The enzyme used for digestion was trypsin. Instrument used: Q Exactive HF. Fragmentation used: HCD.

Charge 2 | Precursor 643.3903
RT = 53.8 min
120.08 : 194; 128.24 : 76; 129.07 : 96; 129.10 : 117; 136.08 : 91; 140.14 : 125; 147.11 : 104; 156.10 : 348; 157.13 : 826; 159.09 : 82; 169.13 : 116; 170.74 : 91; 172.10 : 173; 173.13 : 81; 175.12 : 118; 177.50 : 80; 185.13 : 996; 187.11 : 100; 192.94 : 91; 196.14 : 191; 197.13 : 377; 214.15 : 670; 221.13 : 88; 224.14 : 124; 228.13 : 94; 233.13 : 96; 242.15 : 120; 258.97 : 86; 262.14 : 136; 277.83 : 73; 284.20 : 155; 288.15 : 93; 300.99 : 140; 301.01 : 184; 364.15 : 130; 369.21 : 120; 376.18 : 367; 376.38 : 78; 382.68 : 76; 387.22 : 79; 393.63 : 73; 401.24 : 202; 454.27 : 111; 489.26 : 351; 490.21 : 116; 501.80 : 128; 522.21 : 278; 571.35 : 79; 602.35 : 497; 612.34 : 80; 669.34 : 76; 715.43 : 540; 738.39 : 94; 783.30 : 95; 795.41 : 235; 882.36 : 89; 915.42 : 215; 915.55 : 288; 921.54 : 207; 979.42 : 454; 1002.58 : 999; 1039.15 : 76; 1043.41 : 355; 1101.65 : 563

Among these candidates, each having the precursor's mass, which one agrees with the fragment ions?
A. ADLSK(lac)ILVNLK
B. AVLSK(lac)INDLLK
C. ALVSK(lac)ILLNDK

Answer: C
The b and y ion matches total 1 for A, 8 for B and 13 for C.

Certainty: fairly high
What each peak is: y1-H2O at 129.10; y1 at 147.11; a2 at 157.13; b2 at 185.13; int VS at 187.11; int LN at 228.13; y2 at 262.14; b3 at 284.20; int SK(lac) at 288.15; int VSK(lac)-H2O at 369.21; y3 at 376.18; int VSK(lac) at 387.22; int SK(lac)I at 401.24; y4 at 489.26; y8++ at 501.80; b5 at 571.35; y5 at 602.35; y6 at 715.43; y7 at 915.55; y8 at 1002.58; y9 at 1101.65